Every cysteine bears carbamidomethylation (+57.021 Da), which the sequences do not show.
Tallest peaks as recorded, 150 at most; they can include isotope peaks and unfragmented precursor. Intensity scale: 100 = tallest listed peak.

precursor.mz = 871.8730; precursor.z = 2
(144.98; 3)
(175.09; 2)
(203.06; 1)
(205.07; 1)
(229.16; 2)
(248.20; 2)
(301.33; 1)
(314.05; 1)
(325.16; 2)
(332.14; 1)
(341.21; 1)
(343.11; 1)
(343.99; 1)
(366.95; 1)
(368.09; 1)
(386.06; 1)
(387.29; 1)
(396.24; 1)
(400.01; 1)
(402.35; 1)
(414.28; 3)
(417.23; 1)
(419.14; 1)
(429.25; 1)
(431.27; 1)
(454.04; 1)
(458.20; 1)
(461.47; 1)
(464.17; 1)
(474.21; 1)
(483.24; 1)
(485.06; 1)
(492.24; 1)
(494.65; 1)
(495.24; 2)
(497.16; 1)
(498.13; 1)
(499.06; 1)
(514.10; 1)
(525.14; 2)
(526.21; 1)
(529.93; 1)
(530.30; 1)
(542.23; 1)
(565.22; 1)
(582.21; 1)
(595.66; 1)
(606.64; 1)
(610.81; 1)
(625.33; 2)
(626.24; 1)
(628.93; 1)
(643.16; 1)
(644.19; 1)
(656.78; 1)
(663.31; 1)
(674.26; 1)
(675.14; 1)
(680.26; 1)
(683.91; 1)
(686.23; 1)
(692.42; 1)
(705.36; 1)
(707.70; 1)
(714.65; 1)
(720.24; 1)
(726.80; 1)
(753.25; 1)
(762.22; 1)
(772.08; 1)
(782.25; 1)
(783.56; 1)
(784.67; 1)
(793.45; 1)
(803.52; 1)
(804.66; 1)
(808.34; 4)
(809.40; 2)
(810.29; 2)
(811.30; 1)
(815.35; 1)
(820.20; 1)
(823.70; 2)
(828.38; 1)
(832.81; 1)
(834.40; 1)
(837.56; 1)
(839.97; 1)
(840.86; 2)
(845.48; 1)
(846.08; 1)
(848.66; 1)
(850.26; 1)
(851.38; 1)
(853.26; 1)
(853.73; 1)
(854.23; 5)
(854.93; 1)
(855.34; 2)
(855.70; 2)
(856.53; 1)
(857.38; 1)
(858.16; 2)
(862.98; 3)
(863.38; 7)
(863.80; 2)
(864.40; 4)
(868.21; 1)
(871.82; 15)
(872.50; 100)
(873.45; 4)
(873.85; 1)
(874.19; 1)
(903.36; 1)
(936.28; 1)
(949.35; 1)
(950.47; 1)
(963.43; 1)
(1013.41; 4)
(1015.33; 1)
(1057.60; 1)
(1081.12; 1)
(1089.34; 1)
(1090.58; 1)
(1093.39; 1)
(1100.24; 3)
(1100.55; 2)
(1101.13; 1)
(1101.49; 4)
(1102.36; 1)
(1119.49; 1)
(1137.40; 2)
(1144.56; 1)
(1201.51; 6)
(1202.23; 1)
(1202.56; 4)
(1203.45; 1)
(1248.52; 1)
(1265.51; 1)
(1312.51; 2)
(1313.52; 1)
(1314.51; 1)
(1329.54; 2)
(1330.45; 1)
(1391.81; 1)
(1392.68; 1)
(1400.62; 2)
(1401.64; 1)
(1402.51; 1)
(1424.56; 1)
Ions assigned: {"248.20": "y(2)", "565.22": "y(5)", "680.26": "y(6)", "809.40": "y(7)", "1013.41": "y(9)", "1100.55": "y(10)", "1201.51": "y(11)", "1329.54": "y(12)", "1400.62": "y(13)", "229.16": "b(2)", "343.11": "b(3)", "414.28": "b(4)", "542.23": "b(5)", "663.31": "y(6)-NH3", "1312.51": "y(12)-NH3", "325.16": "b(3)-H2O", "396.24": "b(4)-H2O", "625.33": "b(6)-H2O", "862.98": "p-H2O²⁺", "626.24": "b(6)-H2O M+1", "1313.52": "y(12)-NH3 M+1", "1330.45": "y(12) M+1", "1401.64": "y(13) M+1"}
Candidate: LDNAQTSGM(ox)EDTSETK
Conf.: confident
Mods: oxidation on M9
Molecular formula: C67H111N19O33S
Calculated monoisotopic mass: 1741.7312 Da
Precursor error: +0.1 ppm
Cleavages seen: 10 of 15
Protein match: Remodeling and spacing factor 1 (Rsf1, E9PWW9)
Precursor neutral mass: 1741.731 Da
Order taken from the database: L1-D2, G8-M9, T12-E14, T15-K16

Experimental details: Derived from Mus musculus. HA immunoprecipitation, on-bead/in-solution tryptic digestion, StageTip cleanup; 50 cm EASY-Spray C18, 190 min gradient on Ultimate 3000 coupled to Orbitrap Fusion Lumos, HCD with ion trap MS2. Peptides were produced with trypsin as the protease. The instrument was Orbitrap Fusion Lumos, and the fragmentation method was HCD. MS2 resolution: low (0.5 m/z tolerance).